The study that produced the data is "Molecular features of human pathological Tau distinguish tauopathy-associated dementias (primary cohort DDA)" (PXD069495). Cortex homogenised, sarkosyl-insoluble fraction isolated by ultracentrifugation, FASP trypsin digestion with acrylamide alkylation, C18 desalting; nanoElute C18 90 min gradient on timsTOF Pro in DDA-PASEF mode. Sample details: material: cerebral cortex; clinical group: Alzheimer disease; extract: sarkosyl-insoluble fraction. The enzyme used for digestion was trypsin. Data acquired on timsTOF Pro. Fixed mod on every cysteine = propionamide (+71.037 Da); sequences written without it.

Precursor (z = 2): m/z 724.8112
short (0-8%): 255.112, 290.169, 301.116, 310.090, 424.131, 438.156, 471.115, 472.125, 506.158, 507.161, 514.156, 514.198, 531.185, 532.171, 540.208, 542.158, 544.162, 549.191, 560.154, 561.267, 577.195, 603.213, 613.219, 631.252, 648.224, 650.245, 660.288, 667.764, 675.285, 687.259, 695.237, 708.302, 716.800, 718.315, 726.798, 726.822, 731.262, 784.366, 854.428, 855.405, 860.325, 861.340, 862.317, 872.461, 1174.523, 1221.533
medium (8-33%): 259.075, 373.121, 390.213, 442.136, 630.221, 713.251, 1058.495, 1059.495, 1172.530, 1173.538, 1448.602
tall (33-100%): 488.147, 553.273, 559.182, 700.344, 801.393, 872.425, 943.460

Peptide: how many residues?
Residues: 12.

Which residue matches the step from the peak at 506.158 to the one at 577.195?
Observed 71.037, residue mass 71.037, matched to alanine (A).

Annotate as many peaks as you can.
390.213: y3 +TNR, 553.273: y4 +Y, 700.344: y5 +F, 801.393: y6 +T, 872.425: y7 +A, 943.460: y8 +A, 1058.495: y9 +D, 1172.530: y10 +N, 660.288: y11 2+ +M[+15.9949], 506.158: b4, 577.195: b5 +A, 648.224: b6 +A, 784.366: y6-NH3, 854.428: y7-H2O, 855.405: y7-NH3, 259.075: b2-H2O, 373.121: b3-H2O, 488.147: b4-H2O, 559.182: b5-H2O, 630.221: b6-H2O, 731.262: b7-H2O, 301.116: internal NDA, 1173.538: y10 isotope

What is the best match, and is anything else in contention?
EM[+15.9949]NDAATFYTNR
Reliability: 0.99

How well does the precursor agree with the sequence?
The calculated value is m/z 724.8092, and the resulting error is +2.8 ppm.

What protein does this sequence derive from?
Adenylyl cyclase-associated protein 2 (CAP2, P40123), residues 158 to 169.

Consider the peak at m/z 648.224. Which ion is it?
The signal at m/z 648.224 is annotated b6: the first 6 residues (EMNDAA), charge 1+.